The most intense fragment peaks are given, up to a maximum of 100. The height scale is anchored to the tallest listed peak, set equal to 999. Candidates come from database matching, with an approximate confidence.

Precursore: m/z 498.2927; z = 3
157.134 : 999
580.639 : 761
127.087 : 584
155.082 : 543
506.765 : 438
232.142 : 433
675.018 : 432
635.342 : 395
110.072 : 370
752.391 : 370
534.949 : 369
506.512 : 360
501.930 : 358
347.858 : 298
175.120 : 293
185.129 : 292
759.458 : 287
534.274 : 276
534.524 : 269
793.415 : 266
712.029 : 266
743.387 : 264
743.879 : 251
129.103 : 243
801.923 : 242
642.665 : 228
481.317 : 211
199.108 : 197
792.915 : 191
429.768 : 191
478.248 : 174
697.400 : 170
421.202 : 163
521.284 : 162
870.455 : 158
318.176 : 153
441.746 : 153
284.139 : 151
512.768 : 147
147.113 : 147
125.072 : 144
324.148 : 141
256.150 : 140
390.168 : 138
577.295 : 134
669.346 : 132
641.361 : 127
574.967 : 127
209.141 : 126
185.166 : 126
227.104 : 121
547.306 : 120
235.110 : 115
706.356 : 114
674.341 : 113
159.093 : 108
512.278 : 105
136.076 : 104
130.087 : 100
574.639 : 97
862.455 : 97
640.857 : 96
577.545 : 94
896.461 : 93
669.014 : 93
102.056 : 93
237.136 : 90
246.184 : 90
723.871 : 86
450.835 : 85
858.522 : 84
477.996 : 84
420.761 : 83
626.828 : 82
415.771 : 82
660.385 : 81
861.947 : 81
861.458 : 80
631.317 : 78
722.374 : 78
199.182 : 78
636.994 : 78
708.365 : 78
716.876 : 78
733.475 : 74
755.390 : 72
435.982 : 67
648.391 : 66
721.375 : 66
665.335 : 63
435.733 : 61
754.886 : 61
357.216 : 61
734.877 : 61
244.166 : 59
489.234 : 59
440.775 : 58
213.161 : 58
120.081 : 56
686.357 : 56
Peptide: VLDRFKVPYEVK (90%)
Modified residues: none
Explained intensity: 15%
Organism: Acididesulfobacillus acetoxydans
Ion assignments: y1 at 147.113 | y2 at 246.184 | y5 at 635.342 | y5++ at 318.176 | y10++ at 640.857 | y11++ at 697.400 | b2 at 213.161 | b6 at 759.458 | b7 at 858.522 | b7++ at 429.768 | y1-H2O at 129.103 | y1-NH3 at 130.087 | y3-H2O at 357.216 | b7-H2O++ at 420.761 | a2 at 185.166 | immonium E at 102.056 | immonium F at 120.081 | immonium Y at 136.076 | y10++ isotope at 641.361

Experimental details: Organism(s): Acididesulfobacillus acetoxydans. Sample details: strain: DSM 29876; material: cells; medium: anoxic basal medium with glycerol and yeast extract; time: mid-exponential phase; treatment: nitrate as electron acceptor (20 mM nitrate). Digestion of the proteins employed trypsin. Mass spectrometer Orbitrap Exploris 480, fragmentation HCD.